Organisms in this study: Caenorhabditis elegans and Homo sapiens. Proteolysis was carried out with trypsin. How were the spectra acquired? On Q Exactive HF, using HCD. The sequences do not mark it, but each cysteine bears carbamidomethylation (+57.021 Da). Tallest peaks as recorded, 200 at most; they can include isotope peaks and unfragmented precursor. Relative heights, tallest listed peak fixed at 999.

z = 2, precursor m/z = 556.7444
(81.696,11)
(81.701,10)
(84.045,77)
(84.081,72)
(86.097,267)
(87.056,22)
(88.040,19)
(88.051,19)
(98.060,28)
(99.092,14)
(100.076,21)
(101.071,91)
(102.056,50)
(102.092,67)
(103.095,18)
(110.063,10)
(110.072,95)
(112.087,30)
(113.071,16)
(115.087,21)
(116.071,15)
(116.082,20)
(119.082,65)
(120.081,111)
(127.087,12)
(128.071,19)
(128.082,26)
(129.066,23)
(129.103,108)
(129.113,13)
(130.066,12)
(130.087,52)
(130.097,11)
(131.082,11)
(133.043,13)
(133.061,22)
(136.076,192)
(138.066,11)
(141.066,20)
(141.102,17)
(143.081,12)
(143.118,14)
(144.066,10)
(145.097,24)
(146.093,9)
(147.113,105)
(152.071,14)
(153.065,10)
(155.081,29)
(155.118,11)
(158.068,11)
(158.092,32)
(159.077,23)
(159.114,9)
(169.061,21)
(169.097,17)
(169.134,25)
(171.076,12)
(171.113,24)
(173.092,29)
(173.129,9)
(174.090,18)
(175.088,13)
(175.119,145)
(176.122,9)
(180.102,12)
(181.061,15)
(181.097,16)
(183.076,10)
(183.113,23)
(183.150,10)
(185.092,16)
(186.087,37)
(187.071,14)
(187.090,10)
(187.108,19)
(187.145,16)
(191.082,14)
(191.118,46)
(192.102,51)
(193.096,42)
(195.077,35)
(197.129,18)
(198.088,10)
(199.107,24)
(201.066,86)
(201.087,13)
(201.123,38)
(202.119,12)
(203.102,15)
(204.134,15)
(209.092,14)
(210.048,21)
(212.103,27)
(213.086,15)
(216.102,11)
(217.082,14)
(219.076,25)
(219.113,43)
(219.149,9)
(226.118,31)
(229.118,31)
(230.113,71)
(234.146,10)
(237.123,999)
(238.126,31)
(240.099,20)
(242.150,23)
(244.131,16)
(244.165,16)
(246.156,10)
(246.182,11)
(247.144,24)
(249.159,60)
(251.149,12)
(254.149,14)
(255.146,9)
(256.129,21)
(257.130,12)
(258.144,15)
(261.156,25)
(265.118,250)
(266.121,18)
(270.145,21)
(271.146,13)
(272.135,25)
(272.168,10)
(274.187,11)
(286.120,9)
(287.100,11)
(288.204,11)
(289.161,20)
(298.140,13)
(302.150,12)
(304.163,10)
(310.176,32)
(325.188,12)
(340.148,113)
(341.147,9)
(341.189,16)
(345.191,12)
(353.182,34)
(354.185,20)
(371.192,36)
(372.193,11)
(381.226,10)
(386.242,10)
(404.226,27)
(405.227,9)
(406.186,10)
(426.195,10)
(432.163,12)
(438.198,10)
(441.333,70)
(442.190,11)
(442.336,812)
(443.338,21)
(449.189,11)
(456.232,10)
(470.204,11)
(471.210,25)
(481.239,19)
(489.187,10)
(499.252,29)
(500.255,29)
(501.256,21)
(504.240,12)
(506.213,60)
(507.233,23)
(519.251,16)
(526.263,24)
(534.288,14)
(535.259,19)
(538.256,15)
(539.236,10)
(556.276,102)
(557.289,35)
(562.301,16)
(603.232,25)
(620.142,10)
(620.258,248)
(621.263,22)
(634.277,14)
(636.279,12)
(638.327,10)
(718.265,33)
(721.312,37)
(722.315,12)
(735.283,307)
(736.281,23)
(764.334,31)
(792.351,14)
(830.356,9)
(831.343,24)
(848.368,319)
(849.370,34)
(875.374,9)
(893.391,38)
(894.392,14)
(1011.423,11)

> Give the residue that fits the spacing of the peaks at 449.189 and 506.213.
The gap is 57.024, which matches glycine (G), residue mass 57.021.

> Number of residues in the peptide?
Residue count: 9.

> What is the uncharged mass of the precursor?
First m/z − 1.00728, then × 2: 1111.474 Da.

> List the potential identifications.
TYIDNGCNR 0.99

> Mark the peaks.
86.097 L/I immonium, 87.056 N immonium, 88.040 D immonium, 112.087 R-17 immonium, 129.113 R immonium, 133.043 C(cam) immonium, 136.076 Y immonium, 158.092 y1-17, 175.119 y1, 176.122 y1 M+1, 201.123 int(ID-28), 229.118 int(ID), 237.123 a2, 238.126 a2 M+1, 265.118 b2, 266.121 b2 M+1, 272.135 y2-17, 287.100 int(DNG), 289.161 y2, 432.163 y3-17, 449.189 y3, 489.187 y4-17, 506.213 y4, 603.232 y5-17, 620.258 y5, 621.263 y5 M+1, 735.283 y6, 736.281 y6 M+1, 830.356 y7-18, 831.343 y7-17, 848.368 y7, 849.370 y7 M+1, 1011.423 y8

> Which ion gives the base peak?
m/z 237.123 = a2; the first 2 residues (TY), charge 1+, minus CO.

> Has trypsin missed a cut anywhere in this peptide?
Zero missed sites.